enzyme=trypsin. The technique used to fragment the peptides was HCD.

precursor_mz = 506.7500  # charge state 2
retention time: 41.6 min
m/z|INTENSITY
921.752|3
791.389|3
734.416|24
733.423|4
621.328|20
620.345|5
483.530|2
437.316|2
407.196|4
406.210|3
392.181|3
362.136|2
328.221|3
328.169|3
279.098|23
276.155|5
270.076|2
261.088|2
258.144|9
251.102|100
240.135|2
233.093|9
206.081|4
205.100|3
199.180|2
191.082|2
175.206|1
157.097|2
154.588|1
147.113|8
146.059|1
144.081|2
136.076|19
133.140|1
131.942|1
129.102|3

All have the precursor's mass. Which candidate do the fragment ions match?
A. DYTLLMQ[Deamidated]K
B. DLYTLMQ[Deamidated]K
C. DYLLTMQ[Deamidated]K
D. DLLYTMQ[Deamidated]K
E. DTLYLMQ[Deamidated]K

Best fit: C

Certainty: 90%
Fragment annotation: 129.102 (y1-H2O) | 136.076 (immonium Y) | 147.113 (y1) | 251.102 (a2) | 258.144 (y2-H2O) | 261.088 (b2-H2O) | 276.155 (y2) | 279.098 (b2) | 328.221 (internal LLT) | 362.136 (internal TMQ[Deamidated]) | 392.181 (b3) | 407.196 (y3) | 621.328 (y5) | 734.416 (y6)